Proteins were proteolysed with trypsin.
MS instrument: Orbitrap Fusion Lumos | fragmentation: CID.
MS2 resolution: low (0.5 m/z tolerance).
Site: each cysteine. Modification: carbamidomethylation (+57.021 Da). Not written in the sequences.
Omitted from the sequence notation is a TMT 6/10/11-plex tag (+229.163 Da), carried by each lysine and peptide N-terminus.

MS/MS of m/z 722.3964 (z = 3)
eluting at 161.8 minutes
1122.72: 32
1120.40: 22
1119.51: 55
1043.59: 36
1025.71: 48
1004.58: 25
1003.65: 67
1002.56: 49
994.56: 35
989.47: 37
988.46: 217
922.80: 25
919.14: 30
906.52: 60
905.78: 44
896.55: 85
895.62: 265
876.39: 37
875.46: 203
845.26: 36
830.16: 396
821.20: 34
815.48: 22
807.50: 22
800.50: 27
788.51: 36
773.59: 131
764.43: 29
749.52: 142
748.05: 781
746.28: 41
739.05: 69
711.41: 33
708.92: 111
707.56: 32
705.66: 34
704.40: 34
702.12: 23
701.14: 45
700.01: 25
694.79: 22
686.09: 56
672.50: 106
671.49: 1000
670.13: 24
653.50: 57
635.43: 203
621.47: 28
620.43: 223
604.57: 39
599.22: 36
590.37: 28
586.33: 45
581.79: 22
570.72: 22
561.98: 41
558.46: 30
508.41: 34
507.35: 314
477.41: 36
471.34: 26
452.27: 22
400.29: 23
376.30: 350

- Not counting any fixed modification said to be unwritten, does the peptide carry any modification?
  Yes, the following: oxidation on M10.

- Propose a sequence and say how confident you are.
  AVASLPPEQM[Oxidation]FELMK, probability 0.99

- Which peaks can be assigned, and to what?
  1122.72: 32 b9
1120.40: 22 ?
1119.51: 55 ?
1043.59: 36 y6
1025.71: 48 ?
1004.58: 25 ?
1003.65: 67 ?
1002.56: 49 ?
994.56: 35 b8
989.47: 37 ?
988.46: 217 ?
922.80: 25 ?
919.14: 30 ?
906.52: 60 ?
905.78: 44 ?
896.55: 85 y5
895.62: 265 b14²⁺
876.39: 37 ?
875.46: 203 ?
845.26: 36 ?
830.16: 396 b13²⁺
821.20: 34 ?
815.48: 22 ?
807.50: 22 ?
800.50: 27 ?
788.51: 36 ?
773.59: 131 b12²⁺
764.43: 29 ?
749.52: 142 y4
748.05: 781 y10²⁺
746.28: 41 ?
739.05: 69 ?
711.41: 33 ?
708.92: 111 b11²⁺
707.56: 32 ?
705.66: 34 ?
704.40: 34 ?
702.12: 23 ?
701.14: 45 ?
700.01: 25 ?
694.79: 22 ?
686.09: 56 ?
672.50: 106 b5+i
671.49: 1000 b5
670.13: 24 ?
653.50: 57 ?
635.43: 203 b10²⁺
621.47: 28 y3+i
620.43: 223 y3
604.57: 39 ?
599.22: 36 ?
590.37: 28 ?
586.33: 45 y7²⁺
581.79: 22 ?
570.72: 22 ?
561.98: 41 ?
558.46: 30 b4
508.41: 34 y2+i
507.35: 314 y2
477.41: 36 ?
471.34: 26 b3
452.27: 22 ?
400.29: 23 b2
376.30: 350 y1